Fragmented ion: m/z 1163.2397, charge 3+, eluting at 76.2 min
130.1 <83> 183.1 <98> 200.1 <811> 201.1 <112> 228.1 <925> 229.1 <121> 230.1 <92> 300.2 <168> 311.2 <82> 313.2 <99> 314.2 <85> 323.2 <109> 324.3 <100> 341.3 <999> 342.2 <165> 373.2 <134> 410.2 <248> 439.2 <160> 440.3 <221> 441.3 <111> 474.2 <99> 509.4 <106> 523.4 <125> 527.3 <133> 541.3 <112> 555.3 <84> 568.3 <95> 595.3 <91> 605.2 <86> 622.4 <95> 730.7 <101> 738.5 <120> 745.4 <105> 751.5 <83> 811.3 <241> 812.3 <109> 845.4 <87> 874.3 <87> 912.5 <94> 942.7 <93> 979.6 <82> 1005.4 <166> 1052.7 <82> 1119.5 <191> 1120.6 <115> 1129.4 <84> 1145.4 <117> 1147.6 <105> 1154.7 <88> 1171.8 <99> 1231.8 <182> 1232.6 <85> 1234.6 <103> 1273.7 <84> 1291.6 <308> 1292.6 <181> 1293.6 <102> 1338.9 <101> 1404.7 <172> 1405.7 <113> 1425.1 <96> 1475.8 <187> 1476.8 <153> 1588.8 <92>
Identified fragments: y3 +YEK at 439.2 | y4 +E at 568.3 | y7 +GSV at 811.3 | y8 +H(+57.02) at 1005.4 | y9 +N at 1119.5 | y10 +D at 1234.6 | y11 +G at 1291.6 | y12 +L at 1404.7 | y13 +A at 1475.8 | y13++ at 738.5 | y14 +I at 1588.8 | y19++ at 1052.7 | y20+++ +E at 745.4 | y22++ +TQ at 1231.8 | y26++ at 1425.1 | b2 +NI at 228.1 | b3 +L at 341.3 | b4 +V at 440.3 | b5 +S at 527.3 | y1-NH3 at 130.1 | b3-H2O at 323.2 | b6-H2O at 622.4 | a2 at 200.1 | a3 at 313.2 | y24++ or b25++ at 1338.9 | y7 isotope at 812.3 | y9 isotope at 1120.6 | y11 isotope at 1292.6 | y12 isotope at 1405.7 | y13 isotope at 1476.8
Peptide: NILVSLGDTLTQEDADTIIALGDNH(+57.02)GSVEYEK, probability 0.75 or none of these, probability 0.25

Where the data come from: The biological source of the sample is Exaiptasia diaphana. Sample details: material: host tissue fraction (symbionts removed). Digestion: trypsin. Which instrument and fragmentation? Orbitrap Fusion Lumos and HCD. Expect fragment mass errors of up to 0.5 m/z.